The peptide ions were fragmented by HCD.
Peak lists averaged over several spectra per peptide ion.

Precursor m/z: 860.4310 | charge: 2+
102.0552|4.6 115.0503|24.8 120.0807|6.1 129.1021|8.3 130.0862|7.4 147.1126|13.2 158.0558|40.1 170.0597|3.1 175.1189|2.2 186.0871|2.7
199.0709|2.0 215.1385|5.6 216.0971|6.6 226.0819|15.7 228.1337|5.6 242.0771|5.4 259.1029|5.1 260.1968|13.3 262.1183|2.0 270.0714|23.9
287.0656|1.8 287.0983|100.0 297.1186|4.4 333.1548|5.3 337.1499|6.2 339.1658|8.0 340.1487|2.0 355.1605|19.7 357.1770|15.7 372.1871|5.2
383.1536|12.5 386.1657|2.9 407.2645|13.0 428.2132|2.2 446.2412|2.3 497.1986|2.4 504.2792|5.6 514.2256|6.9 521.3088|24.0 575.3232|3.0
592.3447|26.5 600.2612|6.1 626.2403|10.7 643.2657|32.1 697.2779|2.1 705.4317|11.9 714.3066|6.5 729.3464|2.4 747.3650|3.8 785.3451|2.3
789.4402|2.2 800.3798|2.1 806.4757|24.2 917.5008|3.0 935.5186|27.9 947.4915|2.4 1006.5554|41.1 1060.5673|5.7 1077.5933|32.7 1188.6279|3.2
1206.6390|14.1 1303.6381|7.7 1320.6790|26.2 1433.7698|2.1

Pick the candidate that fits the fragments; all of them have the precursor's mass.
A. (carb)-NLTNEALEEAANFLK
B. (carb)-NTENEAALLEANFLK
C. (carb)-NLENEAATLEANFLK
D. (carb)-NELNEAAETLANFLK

The answer is (carb)-NELNEAAETLANFLK, option D. The b and y ions that match come to 7 for A, 7 for B, 15 for C and 19 for D.

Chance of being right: 0.99
Assignments: 102.06 immonium E, 120.08 immonium F, 129.10 y1-H2O, 130.09 y1-NH3, 147.11 y1, 158.06 b1, 186.09 int AN, 215.14 int TL, 228.13 int LN, 259.10 a2, 260.20 y2, 262.12 int NF, 270.07 b2-NH3, 287.10 b2, 333.15 int ANF, 339.17 int ELN-H2O, 357.18 int ELN, 372.19 a3, 383.15 b3-NH3, 386.17 int NEAA, 407.26 y3, 428.21 int LNEA, 446.24 int LANF, 497.20 b4-NH3, 504.28 y4-NH3, 514.23 b4, 521.31 y4, 575.32 y5-NH3, 592.34 y5, 626.24 b5-NH3, 643.27 b5, 697.28 b6-NH3, 705.43 y6, 714.31 b6, 785.35 b7, 806.48 y7, 917.50 y8-H2O, 935.52 y8, 1006.56 y9, 1060.57 y10-NH3, 1077.59 y10, 1188.63 y11-H2O, 1206.64 y11, 1320.68 y12, 1433.77 y13